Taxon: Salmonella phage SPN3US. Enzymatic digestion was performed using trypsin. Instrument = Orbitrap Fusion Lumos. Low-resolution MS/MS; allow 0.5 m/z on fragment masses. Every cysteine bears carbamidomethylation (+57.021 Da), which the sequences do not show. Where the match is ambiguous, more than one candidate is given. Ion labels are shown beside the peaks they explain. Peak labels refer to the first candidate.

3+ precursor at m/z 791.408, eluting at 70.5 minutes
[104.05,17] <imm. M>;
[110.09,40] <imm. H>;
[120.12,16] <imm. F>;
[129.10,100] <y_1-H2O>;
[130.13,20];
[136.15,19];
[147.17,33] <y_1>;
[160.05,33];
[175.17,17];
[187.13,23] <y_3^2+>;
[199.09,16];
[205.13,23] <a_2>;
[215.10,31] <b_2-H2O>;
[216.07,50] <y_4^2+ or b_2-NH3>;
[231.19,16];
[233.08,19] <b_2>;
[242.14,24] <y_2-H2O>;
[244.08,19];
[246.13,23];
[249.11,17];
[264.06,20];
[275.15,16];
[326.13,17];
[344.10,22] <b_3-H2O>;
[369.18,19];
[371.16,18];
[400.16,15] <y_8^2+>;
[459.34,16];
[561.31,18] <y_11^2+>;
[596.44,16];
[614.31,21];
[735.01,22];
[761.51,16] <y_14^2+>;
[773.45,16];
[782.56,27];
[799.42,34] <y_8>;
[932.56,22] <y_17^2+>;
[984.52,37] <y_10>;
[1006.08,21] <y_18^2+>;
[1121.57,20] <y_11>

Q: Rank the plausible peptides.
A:
1. MTEFDNLTWLHGKPQGSGLLK (secure, 99%)

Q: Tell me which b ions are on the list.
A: b2.

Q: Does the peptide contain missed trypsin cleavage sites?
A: No.

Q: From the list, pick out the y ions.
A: y1, y3, y8, y10, y11, y14, y17 and y18.

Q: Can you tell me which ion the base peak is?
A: mz=129.10; ion=y_1-H2O; description=the last residue (K), charge 1+ after loss of water